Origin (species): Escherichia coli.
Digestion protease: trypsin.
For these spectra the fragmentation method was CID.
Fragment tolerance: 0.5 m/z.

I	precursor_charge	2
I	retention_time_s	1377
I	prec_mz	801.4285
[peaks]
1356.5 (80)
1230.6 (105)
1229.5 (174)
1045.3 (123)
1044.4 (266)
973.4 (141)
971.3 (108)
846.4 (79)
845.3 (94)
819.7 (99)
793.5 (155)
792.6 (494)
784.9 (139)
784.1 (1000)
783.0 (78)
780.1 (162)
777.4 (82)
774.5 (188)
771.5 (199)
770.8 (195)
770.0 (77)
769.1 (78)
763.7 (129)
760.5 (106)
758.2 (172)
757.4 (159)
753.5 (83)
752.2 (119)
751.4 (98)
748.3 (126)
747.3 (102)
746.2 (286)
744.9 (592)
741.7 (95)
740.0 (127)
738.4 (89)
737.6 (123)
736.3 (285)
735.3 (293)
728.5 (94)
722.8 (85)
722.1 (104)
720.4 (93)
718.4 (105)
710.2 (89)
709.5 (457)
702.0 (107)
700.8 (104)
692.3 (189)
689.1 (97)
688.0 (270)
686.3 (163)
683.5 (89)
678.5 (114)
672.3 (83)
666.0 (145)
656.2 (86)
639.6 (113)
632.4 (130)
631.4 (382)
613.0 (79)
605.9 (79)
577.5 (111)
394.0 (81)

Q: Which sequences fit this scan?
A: IASTGQAQVDKEQVK, probability 99%

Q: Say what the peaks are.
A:
613.0  y5-H2O
631.4  y5
632.4  y5 M+1
666.0  y12++
709.5  y13++
744.9  y14++
757.4  b8
792.6  parent-H2O++
845.3  y7
971.3  b10
973.4  y8
1044.4  y9
1045.3  y9 M+1
1229.5  y11
1230.6  y11 M+1
1356.5  b13

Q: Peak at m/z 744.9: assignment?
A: At m/z 744.9 the ion is y14++, which denotes the last 14 residues (ASTGQAQVDKEQVK), charge 2+.